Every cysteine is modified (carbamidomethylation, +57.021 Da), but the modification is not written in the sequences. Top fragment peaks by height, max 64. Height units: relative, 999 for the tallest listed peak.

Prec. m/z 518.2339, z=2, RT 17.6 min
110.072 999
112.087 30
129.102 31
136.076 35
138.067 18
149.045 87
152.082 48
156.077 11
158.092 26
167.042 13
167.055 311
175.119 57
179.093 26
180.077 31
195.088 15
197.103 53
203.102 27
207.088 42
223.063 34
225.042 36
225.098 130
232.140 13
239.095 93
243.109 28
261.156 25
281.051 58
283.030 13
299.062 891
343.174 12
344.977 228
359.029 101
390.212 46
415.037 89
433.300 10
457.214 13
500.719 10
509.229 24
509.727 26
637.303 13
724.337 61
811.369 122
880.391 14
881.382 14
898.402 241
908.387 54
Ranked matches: {"HSSSYNQGR": "99%"}
Mods: none
Elemental formula: C41H62N16O16
Theoretical neutral mass: 1034.4530 Da
Matched intensity: 46%
Cleavages seen: 6 of 8
Source protein: Synaptoporin (Synpr, Q8BGN8)
Organism: Mus musculus
Observed mass: 1034.453 Da
Interpreted peaks: {"110.072": "imm H", "898.402": "y8", "225.098": "b2", "811.369": "y7", "724.337": "y6", "175.119": "y1", "197.103": "a2", "207.088": "b2-H2O", "136.076": "imm Y", "112.087": "imm R-NH3", "243.109": "internal NQ", "158.092": "y1-NH3", "509.727": "p-H2O(2+) 13C", "509.229": "p-H2O(2+)", "880.391": "y8-H2O", "881.382": "y8-NH3", "457.214": "y4-NH3", "637.303": "y5", "232.140": "y2", "343.174": "y3-NH3"}

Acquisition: The sample is from Mus musculus. Sample details: strain: C57BL/6J; material: hippocampus; time: 7 days after status epilepticus induction. The digest was prepared with trypsin. For these measurements the instrument was Q Exactive.